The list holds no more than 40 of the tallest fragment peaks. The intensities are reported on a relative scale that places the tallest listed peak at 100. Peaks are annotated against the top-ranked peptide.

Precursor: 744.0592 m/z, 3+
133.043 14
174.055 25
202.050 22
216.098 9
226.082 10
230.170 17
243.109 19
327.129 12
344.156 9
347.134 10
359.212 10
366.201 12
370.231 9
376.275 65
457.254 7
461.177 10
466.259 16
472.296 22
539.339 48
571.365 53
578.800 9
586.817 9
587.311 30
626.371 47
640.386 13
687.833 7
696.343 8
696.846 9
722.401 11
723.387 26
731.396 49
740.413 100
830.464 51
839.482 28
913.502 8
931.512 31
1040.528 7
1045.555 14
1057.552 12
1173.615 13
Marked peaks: 376.28 -> y1 +K[TMT6plex], 539.34 -> y2 +Y, 626.37 -> y3 +S, 740.41 -> y4 +N, 839.48 -> y5 +V, 1057.55 -> y6 +W[Dioxidation], 359.21 -> b1 +[TMT6plex]-E, 472.30 -> b2 +I, 571.37 -> b3 +V, 731.40 -> b4 +C[Carbamidomethyl], 830.46 -> b5 +V, 931.51 -> b6 +T, 1045.56 -> b7 +N, 1173.62 -> b8 +Q, 722.40 -> y4-H2O, 723.39 -> y4-NH3, 1040.53 -> y6-NH3, 913.50 -> b6-H2O, 216.10 -> internal TN, 243.11 -> internal NQ, 344.16 -> internal TNQ, 347.13 -> internal QW[Dioxidation], 461.18 -> internal NQW[Dioxidation], 133.04 -> Imm-C(cam), 230.17 -> whole tag
Candidate: [TMT6plex]-EIVC[Carbamidomethyl]VTNQW[Dioxidation]VNSYK[TMT6plex] (90%)
PTMs: a TMT 6/10/11-plex tag on the N-terminus, carbamidomethylation on C4, dioxidation on W9 and a TMT 6/10/11-plex tag on K14
Monoisotopic mass: 2229.1505 Da
Precursor mass error: +2.3 ppm
Residues whose order the peaks leave open: none

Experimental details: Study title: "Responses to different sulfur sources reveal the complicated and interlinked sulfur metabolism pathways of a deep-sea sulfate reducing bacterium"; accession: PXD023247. Taxon: Oceanidesulfovibrio marinus. Sample conditions: run type: fraction series; strain: CS1; material: cells. The protease used was trypsin. Fragmentation by HCD; spectra measured on Q Exactive Plus.